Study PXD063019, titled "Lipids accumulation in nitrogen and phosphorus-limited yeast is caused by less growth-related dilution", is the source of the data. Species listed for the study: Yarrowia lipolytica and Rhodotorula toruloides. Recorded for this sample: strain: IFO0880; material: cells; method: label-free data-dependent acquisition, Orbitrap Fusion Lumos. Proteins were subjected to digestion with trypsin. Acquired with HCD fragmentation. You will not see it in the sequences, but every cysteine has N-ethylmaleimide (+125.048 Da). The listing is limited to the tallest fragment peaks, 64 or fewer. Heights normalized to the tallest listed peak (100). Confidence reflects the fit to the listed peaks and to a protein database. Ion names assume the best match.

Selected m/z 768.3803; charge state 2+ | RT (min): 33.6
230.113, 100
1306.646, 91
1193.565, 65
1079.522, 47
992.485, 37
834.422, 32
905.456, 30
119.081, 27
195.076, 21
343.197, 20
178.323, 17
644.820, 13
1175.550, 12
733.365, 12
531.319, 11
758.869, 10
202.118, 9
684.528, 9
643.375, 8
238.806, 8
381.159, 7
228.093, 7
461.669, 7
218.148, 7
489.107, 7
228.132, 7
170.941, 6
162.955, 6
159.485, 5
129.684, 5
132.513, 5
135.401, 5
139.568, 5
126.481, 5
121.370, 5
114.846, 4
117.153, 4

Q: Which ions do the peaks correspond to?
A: 202.12: a2; 218.15: y2; 228.13: int. LN; 230.11: b2; 343.20: b3; 531.32: y5; 644.82: y13-H2O++; 733.37: y7; 834.42: y8; 905.46: y9; 992.49: y10; 1079.52: y11; 1175.55: y12-H2O; 1193.57: y12; 1306.65: y13

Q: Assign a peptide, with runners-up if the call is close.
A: TQLNSSATSDAELAK
Assignment confidence: 0.99

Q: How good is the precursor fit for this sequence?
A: Computed m/z 768.3810, giving -0.9 ppm error.